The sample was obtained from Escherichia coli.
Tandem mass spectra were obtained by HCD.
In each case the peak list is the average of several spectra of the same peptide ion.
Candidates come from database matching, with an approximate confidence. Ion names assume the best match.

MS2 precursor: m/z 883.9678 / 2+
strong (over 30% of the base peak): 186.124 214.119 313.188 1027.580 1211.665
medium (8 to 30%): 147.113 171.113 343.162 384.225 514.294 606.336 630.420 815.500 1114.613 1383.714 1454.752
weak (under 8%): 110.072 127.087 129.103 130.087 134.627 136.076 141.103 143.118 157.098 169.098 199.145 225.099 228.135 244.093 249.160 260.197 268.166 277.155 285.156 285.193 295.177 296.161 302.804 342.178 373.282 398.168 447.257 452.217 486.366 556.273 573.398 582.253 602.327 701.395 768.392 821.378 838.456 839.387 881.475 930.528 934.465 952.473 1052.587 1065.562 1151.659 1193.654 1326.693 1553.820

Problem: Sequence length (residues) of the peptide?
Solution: It has 18 residues.

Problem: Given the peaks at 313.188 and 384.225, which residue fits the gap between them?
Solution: The match is alanine (A): gap 71.037, residue mass 71.037.

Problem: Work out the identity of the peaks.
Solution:
  147.11 y1 +K
  260.20 y2 +I
  373.28 y3 +L
  486.37 y4 +L
  573.40 y5 +S
  630.42 y6 +G
  815.50 y8 +GQ
  930.53 y9 +D
  1027.58 y10 +P
  514.29 y10^2
  1114.61 y11 +S
  1211.67 y12 +P
  606.34 y12^2
  1326.69 y13 +D
  1383.71 y14 +G
  1454.75 y15 +A
  1553.82 y16 +V
  214.12 b2 +NV
  313.19 b3 +V
  384.23 b4 +A
  556.27 b6 +GD
  129.10 y1-H2O
  130.09 y1-NH3
  1193.65 y12-H2O
  295.18 b3-H2O
  296.16 b3-NH3
  186.12 a2
  285.19 a3
  143.12 internal VA-CO
  171.11 internal VA
  199.15 internal VV
  228.14 internal VAG
  244.09 internal AGD
  343.16 internal VAGD
  398.17 internal PDGQ
  582.25 internal PSPDGQ

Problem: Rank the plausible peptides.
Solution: NVVAGDPSPDGQGSLLIK
Match probability: 0.99